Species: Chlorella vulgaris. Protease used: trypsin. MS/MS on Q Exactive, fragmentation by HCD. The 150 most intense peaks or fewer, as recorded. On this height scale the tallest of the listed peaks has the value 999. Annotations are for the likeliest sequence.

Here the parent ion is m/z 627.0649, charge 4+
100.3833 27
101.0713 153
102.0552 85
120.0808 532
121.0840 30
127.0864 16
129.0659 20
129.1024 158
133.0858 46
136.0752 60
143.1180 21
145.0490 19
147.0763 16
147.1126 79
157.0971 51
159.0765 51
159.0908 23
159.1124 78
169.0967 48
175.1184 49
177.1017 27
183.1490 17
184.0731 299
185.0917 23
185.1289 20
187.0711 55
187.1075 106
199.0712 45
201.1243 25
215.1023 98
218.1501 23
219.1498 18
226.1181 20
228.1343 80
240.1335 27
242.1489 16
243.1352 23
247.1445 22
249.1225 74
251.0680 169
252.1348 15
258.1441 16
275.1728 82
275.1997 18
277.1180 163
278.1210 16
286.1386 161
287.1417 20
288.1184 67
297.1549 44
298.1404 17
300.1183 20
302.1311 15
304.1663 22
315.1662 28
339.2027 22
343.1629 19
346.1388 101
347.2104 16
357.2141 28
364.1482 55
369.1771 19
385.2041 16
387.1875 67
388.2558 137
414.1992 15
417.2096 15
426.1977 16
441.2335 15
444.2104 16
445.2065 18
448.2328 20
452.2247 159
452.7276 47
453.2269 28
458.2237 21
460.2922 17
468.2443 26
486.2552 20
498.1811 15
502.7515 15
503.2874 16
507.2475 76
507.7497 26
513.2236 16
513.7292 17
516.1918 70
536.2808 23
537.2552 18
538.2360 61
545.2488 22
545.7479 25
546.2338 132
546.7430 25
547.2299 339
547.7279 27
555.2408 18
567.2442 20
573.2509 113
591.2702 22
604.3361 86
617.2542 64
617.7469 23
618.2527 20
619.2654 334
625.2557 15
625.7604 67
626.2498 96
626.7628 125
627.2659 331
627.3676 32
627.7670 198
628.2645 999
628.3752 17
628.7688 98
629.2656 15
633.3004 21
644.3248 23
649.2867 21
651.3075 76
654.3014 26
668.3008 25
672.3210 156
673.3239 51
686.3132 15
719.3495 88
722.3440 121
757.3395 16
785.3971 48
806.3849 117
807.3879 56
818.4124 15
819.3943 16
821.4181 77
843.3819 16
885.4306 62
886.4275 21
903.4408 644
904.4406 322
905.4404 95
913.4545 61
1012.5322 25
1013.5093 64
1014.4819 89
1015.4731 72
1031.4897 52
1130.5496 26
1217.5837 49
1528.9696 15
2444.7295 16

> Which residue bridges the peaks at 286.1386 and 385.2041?
gap=99.0655; residue=valine (V); residue mass=99.0684

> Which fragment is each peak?
y1+ +K = 147.11, y2+ +A = 218.15, y3+ +G = 275.17, y4+ +L = 388.26, y5+ +D = 503.29, y6+ +T = 604.34, y7+ +D = 719.35, y8+ +S = 806.38, y9+ +P = 903.44, y9++ = 452.22, y10+ +Q = 1031.49, y11+ +V = 1130.55, y12+ +S = 1217.58, b2+ +VD = 215.10, b3+ +A = 286.14, b4+ +V = 385.20, b5+ +T = 486.26, b7+ +GE = 672.32, b8+ +I = 785.40, b10+ +AG = 913.45, b11+ +V = 1012.53, y1-H2O+ = 129.10, y2-NH3+ = 201.12, y5-H2O++ = 243.14, y9-H2O+ = 885.43, y10-NH3+ = 1014.48, y10-H2O++ = 507.25, b5-H2O+ = 468.24, b7-H2O+ = 654.30, a2+ = 187.11, a3+ = 258.14, a4+ = 357.21, a7+ = 644.32, int(AG) = 129.07, int(GV) = 157.10, int(TG) = 159.08, int(PS) = 185.09, int(IA) = 185.13, int(DA) = 187.07, int(VF-CO) = 219.15, int(QP) = 226.12, int(VQ) = 228.13, int(IAG) = 242.15, int(VF) = 247.14, int(FE-CO) = 249.12, int(FE) = 277.12, int(TGE) = 288.12, int(SVQ-H2O) = 297.15, int(PSD) = 300.12, int(GVF) = 304.17, int(SVQ) = 315.17, int(FES-H2O) = 346.14, int(FES) = 364.15, int(DAVT) = 387.19, int(ESVQ) = 444.21, int(PSDTD) = 516.19, immonium Q = 101.07, immonium E = 102.06, immonium F = 120.08, immonium F isotope = 121.08, int(FE) isotope = 278.12, b3+ isotope = 287.14, y9++ isotope = 452.73, y9++ 2nd isotope = 453.23, y10-H2O++ isotope = 507.75, b7+ isotope = 673.32, y8+ isotope = 807.39, y9-H2O+ isotope = 886.43, y9+ isotope = 904.44, y9+ 2nd isotope = 905.44

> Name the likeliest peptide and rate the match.
VDAVTGEIAGVFESVQPSDTDLGAK (confident)

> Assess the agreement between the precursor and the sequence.
theoretical_mz=627.0643; error=+0.9 ppm.

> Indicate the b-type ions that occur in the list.
b2, b3, b4, b5, b7, b8, b10 and b11.

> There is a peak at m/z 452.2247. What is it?
The peak at m/z 452.2247 comes from y9++, that is, the last 9 residues (PSDTDLGAK), charge 2+.

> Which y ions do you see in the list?
y1, y2, y3, y4, y5, y6, y7, y8, y9, y10, y11 and y12.